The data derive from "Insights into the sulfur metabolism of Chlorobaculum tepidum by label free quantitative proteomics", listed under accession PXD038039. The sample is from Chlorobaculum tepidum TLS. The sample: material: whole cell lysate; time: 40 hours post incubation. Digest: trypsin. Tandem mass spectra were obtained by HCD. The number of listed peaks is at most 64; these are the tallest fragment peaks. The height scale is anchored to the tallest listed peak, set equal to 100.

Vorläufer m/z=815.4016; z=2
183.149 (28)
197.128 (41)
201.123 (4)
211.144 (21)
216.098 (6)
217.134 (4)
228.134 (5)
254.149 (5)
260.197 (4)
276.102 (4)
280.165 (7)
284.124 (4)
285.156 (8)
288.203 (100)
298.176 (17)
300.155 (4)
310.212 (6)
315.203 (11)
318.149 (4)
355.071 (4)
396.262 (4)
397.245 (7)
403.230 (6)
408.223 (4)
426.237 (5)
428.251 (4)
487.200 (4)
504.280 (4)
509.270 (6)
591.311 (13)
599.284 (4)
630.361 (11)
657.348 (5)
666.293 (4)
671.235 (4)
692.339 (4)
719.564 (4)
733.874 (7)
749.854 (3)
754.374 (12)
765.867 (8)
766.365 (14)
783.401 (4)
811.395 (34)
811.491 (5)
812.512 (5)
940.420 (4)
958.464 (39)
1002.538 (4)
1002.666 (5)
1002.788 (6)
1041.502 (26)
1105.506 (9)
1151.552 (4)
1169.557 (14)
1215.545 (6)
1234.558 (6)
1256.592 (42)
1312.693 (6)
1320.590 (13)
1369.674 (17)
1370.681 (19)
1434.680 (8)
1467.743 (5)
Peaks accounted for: y2 +LR (288.203), y3 +D (403.230), y4 +T (504.280), y5 +S (591.311), y6 +Y (754.374), y7 +G (811.395), y8 +F (958.464), y9 +M(+15.99) (1105.506), y11 +SQ (1320.590), y13(2+) +PL (765.867), b2 +VP (197.128), b3 +L (310.212), b4 +S (397.245), y9-64 (1041.502), y10-64 (1169.557), y10-18 (1215.545), y11-64 (1256.592), y12-64 (1369.674), y13-64(2+) (733.874), precursor-64(2+) (783.401), PL-28 internal (183.149), LS internal (201.123), PL internal (211.144), SQ internal (216.098), QM(+15.99) internal (276.102), PLS-18 internal (280.165), PLS internal (298.176), PLSQ internal (426.237), y13(2+) iso1 (766.365), y12-64 iso1 (1370.681)
Leading candidate: VPLSQM(+15.99)FGYSTDLR
How sure: almost certain, 99%
Modifications: oxidation on M6 | Intensity explained: 76% | Cleavages seen: 12 of 13 | Protein: Elongation factor G (fusA-1, Q8KAG9) | Organism: Chlorobaculum tepidum | Measured neutral mass: 1628.789 Da